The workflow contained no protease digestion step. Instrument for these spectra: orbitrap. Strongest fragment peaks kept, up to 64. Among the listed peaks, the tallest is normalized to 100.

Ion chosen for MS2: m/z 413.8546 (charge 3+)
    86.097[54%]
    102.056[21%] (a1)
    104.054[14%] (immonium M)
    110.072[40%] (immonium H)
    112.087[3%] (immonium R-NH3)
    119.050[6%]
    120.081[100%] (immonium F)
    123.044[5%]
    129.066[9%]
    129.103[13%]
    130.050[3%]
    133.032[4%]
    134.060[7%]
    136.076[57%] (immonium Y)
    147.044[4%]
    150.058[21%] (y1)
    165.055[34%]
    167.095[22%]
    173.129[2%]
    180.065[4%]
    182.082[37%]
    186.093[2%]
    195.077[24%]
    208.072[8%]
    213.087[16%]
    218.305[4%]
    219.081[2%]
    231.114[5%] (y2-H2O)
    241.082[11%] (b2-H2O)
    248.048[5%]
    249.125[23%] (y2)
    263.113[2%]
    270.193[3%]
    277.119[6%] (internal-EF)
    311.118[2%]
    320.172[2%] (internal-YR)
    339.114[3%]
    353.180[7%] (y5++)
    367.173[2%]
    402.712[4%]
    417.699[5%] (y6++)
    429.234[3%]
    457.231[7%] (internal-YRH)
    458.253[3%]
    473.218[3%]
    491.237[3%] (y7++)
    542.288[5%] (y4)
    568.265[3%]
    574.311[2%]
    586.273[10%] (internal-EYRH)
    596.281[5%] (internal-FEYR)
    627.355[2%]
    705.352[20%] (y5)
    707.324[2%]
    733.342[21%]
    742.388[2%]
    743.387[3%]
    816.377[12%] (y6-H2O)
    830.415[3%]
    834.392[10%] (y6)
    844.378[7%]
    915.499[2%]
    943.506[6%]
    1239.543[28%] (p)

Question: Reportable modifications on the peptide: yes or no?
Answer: Nope.

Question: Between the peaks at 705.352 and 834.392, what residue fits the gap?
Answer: Taking the difference yields 129.040, in agreement with glutamate (E), residue mass 129.043.

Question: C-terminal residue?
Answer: Methionine, written M.

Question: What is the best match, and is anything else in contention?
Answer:
* EEFEYRHVM (99%)

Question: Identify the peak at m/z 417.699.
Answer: m/z 417.699 is y6++: the last 6 residues (EYRHVM), charge 2+.

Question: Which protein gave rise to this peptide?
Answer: Cyclin-dependent kinases regulatory subunit 1 (CKS1B, P61024), residues 15 to 23.

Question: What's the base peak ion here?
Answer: m/z 120.081 is immonium F: the immonium ion of phenylalanine.

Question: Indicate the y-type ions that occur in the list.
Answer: y1, y2, y4, y5, y6 and y7.